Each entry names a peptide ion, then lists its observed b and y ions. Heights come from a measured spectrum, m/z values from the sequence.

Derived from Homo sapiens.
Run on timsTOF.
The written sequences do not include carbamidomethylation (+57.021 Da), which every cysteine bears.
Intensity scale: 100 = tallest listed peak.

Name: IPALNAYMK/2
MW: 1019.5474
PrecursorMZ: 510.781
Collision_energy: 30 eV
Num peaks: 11
282.181 32 b3
395.265 16 b4
441.217 39 y3
512.254 37 y4
580.345 15 b6
626.297 39 y5
739.381 100 y6
743.409 26 b7
810.418 53 y7
874.449 21 b8
907.471 39 y8

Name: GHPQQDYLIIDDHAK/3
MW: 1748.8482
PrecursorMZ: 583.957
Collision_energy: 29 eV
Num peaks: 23
349.677 57 y6^2
355.209 22 y3
406.219 46 y7^2
420.199 42 b4
462.761 71 y8^2
470.220 55 b8^2
470.236 42 y4
526.762 20 b9^2
583.304 55 b10^2
585.263 58 y5
663.285 47 b6
698.331 28 b12^2
698.347 88 y6
729.865 42 y12^2
778.391 37 y13^2
811.431 18 y7
826.348 76 b7
924.515 29 y8
939.432 100 b8
1052.516 23 b9
1087.578 25 y9
1202.605 21 y10
1330.664 15 y11

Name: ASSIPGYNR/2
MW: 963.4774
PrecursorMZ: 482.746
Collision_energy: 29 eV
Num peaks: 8
359.193 18 b4
452.225 25 y3
456.245 15 b5
509.247 22 y4
606.299 100 y5
719.383 26 y6
790.373 9 b8
806.416 16 y7

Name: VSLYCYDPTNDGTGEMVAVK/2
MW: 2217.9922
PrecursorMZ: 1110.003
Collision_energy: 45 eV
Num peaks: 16
246.181 54 y2
317.218 82 y3
463.255 96 b4
623.286 70 b5
733.391 43 y7
786.349 46 b6
834.439 90 y8
891.460 75 y9
901.376 84 b7
998.429 100 b8
1006.487 74 y10
1120.530 72 y11
1221.578 50 y12
1318.631 54 y13
1328.546 68 b11
1433.658 31 y14